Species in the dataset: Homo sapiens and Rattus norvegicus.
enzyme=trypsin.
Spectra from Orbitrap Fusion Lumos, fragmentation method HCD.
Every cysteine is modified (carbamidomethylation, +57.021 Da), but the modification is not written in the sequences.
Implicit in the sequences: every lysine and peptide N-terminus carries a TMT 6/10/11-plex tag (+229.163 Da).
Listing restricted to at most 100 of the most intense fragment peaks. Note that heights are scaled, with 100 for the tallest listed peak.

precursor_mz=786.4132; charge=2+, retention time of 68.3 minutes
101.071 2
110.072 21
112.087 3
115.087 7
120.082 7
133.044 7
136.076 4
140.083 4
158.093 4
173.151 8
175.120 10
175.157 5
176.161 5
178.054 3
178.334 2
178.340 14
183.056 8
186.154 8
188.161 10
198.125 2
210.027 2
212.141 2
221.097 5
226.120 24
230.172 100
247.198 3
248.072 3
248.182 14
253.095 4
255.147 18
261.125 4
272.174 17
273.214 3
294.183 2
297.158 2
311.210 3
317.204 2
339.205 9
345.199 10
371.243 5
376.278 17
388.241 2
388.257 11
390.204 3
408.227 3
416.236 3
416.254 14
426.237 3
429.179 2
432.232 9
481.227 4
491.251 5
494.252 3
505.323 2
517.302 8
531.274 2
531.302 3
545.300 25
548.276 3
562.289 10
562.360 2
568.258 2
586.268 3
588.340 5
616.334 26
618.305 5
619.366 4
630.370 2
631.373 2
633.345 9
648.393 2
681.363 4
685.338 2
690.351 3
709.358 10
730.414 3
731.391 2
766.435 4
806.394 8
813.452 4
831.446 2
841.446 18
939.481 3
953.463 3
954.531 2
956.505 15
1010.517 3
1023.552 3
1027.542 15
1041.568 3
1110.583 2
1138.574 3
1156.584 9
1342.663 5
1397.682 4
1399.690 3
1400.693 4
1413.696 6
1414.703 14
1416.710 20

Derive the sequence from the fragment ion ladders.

Precursor m/z = 786.4132, charge = 2+, neutral mass = 1570.812 Da.

We read the y series from the C-terminus, starting from water plus a proton (19.018):
y1 175.120: +156.102 = R
y2 272.174: +97.054 = P
y3 371.243: +99.069 = V
y4 531.274: +160.031 = C(+57.02)
y5 618.305: +87.031 = S
y6 731.391: +113.086 = L/I
y8 956.505: +225.114 = a mass that would fit P + Q
y9 1027.542: +71.037 = A
y10 1156.584: +129.042 = E
Final y -> MH+: 415.24 = W with the terminal +229.16

We read the b series from the N-terminus, starting from a proton (1.007):
b1 416.254: +415.247 = W with the terminal +229.16
b2 545.300: +129.046 = E
b3 616.334: +71.034 = A
b5 841.446: +225.112 = a mass that would fit P + Q
b6 954.531: +113.085 = L/I
b7 1041.568: +87.037 = S

Partial sequence: WEA{225.112}LSCVPR. Read L as L or I.

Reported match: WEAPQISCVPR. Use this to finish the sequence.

Gap 225.112 -> PQ (225.111)
The whole peptide comes to 1570.813 Da, against 1570.812 measured.

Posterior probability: 99%
Fragment ions: 101.07 [Q immonium]; 112.09 [R-NH3 immonium]; 133.04 [C(cam) immonium]; 158.09 [y1-NH3]; 175.12 [y1]; 230.17 [tag ion]; 255.15 [y2-NH3]; 272.17 [y2]; 297.16 [APQ internal]; 339.21 [PQI internal]; 371.24 [y3]; 388.26 [a1]; 416.25 [b1]; 426.24 [PQIS internal]; 517.30 [a2]; 531.27 [y4]; 545.30 [b2]; 586.27 [PQISC internal]; 588.34 [a3]; 616.33 [b3]; 618.31 [y5]; 685.34 [PQISCV internal]; 731.39 [y6]; 813.45 [a5]; 841.45 [b5]; 939.48 [y8-NH3]; 954.53 [b6]; 956.51 [y8]; 1010.52 [y9-NH3]; 1023.55 [b7-H2O]; 1027.54 [y9]; 1041.57 [b7]; 1138.57 [y10-H2O]; 1156.58 [y10]